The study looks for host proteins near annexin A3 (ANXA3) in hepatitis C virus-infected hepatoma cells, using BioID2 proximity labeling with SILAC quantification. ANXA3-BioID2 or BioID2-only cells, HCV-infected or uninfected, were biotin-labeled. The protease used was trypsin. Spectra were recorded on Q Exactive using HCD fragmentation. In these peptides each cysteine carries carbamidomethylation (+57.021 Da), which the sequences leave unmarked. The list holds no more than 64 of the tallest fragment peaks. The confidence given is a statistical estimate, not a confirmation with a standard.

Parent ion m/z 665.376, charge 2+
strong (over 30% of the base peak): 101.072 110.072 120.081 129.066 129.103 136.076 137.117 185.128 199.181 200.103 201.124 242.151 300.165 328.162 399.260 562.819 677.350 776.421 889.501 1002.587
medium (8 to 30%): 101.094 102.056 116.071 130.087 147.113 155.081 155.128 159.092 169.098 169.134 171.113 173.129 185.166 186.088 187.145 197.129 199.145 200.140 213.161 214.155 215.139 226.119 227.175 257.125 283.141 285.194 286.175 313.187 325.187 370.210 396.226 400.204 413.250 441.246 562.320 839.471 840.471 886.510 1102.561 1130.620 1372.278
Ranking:
* GAAGALLVYDITR[Label:13C(6)15N(4)]	very strong
Molecular formula: C53[13C]6H98N12[15N]4O18; Monoisotopic mass: 1328.7328 Da; Share of listed intensity explained: 57%; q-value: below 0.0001
Matched peaks: y1 at 185.128, y2 at 286.175, y3 at 399.260, y5 at 677.350, y6 at 776.421, y7 at 889.501, y8 at 1002.587, b2 at 129.066, b3 at 200.103, b4 at 257.125, b5 at 328.162, b6 at 441.246, a2 at 101.072, a5 at 300.165, a6 at 413.250, int(LV-CO) at 185.166, int(IT-CO) at 187.145, int(IT-H2O) at 197.129, int(LL-CO) at 199.181, int(LV) at 213.161, int(IT) at 215.139, int(LL) at 227.175, int(GAL) at 242.151, int(AGAL) at 313.187, imm Y at 136.076